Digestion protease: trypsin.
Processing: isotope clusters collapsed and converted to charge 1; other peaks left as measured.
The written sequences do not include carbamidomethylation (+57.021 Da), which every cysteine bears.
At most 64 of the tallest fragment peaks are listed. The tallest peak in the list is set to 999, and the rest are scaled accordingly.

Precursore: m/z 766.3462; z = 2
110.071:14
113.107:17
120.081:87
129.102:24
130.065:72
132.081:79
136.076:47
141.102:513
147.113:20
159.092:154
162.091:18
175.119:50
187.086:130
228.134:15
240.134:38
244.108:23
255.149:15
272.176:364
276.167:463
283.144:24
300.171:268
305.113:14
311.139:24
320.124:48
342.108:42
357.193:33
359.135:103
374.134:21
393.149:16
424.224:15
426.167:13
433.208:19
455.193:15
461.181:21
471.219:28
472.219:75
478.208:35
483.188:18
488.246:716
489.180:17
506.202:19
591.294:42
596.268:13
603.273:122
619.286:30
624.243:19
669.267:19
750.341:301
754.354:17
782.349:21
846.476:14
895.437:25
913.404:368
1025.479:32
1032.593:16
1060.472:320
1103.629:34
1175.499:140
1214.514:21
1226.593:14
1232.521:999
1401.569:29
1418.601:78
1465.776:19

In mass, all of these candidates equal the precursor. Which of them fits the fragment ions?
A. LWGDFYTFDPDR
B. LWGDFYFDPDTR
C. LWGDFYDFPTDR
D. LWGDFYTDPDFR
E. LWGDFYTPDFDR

(B)

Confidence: 99%
Peak assignments:
y10: 1232.52
y4: 488.25
y2: 276.17
y7: 913.40
a2: 272.18
y8: 1060.47
y6: 750.34
b2: 300.17
imm W: 159.09
y9: 1175.50
y5: 603.27
int. WGD: 359.14
imm F: 120.08
y11: 1418.60
b4: 472.22
y1: 175.12
int. GDF: 320.12
imm Y: 136.08
a5: 591.29
b3: 357.19
b5: 619.29
y11-NH3: 1401.57
y4-NH3: 471.22
int. FY-CO: 283.14
int. FY: 311.14
int. WG: 244.11
y10-H2O: 1214.51
b6: 782.35
int. WGDF: 506.20
int. GDFY: 483.19
a6: 754.35
int. DFY: 426.17